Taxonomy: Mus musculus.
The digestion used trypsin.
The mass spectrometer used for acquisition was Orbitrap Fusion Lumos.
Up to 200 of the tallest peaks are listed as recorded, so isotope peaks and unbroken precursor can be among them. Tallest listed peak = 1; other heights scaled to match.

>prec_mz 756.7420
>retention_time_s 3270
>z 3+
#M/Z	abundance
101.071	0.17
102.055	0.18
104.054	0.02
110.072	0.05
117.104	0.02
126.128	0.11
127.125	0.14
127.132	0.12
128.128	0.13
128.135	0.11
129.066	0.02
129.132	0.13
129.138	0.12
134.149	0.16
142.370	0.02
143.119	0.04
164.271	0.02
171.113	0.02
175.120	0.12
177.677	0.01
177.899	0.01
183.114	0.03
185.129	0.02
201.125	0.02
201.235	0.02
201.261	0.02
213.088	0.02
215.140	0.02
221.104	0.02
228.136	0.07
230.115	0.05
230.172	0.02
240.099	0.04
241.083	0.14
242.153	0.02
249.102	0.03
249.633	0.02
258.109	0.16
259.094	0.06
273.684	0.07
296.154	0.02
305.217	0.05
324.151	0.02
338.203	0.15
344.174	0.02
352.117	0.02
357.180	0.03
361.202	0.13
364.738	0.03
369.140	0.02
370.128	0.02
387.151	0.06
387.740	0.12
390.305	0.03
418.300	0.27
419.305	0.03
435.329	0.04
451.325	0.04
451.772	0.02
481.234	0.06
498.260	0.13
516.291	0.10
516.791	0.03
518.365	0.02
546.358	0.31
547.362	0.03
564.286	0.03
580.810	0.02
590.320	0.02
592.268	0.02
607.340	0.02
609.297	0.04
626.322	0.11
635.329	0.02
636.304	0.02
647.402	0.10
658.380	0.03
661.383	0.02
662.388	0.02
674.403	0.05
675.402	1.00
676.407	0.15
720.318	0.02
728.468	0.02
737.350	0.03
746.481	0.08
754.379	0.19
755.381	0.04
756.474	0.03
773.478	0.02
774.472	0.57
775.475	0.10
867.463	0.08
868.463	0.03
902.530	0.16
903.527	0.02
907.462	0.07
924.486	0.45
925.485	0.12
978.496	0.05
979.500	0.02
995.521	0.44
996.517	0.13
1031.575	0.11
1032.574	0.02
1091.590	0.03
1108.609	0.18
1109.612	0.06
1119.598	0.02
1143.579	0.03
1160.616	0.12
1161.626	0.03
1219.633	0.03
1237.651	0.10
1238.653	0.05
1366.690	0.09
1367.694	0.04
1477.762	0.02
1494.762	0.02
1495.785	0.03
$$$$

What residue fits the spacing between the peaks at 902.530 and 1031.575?
The separation is 129.045, consistent with glutamate (E) at residue mass 129.043.

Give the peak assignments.
b3 (675.40), b4 (774.47), y7 (924.49), y8 (995.52), b2 (546.36), b1 (418.30), y5 (754.38), imm(E) (102.06), y9 (1108.61), imm(Q) (101.07), reporter ion (134.15), b5 (902.53), int. QE (258.11), b3 iso1 (676.41), reporter ion (127.13), int. EE-H2O (241.08), y8 iso1 (996.52), y3 (498.26), reporter ion (129.13), reporter ion (128.13), y2 (361.20), reporter ion (127.13), y7 iso1 (925.49), reporter ion (129.14), b7 (1160.62), y1 (175.12), y4 (626.32), reporter ion (128.14), reporter ion (126.13), b6 (1031.58), y10 (1237.65), b4 iso1 (775.48), a3 (647.40), y11 (1366.69), a4 (746.48), y6 (867.46), int. VQ (228.14), y7-NH3 (907.46), y3-NH3 (481.23), int. EE (259.09), y9 iso1 (1109.61), int. QEE (387.15), y8-NH3 (978.50), intact tag (305.22), y10 iso1 (1238.65), imm(H) (110.07), int. QE-CO (230.12), int. GL-CO (143.12), y11 iso1 (1367.69), int. QE-H2O (240.10), y5 iso1 (755.38), y4-NH3 (609.30), y5-NH3 (737.35), y9-NH3 (1091.59), b7 iso1 (1161.63), a1 (390.31), y6 iso1 (868.46), int. QEV (357.18), b1 iso1 (419.31), y10-H2O (1219.63), b3-NH3 (658.38), b2 iso1 (547.36), int. LQ (242.15), y2-NH3 (344.17), int. QEE-H2O (369.14), b5 iso1 (903.53), int. AG (129.07), y8-NH3 iso1 (979.50), int. LA (185.13), int. GL (171.11), a2 (518.37), b6 iso1 (1032.57), y12 (1494.76), y3++ (249.63)

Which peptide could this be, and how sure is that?
[TMTpro]-LQEVQEELAGLQQHWR
Conf.: 99%

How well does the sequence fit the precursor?
Calc. m/z 756.7400, error +2.6 ppm.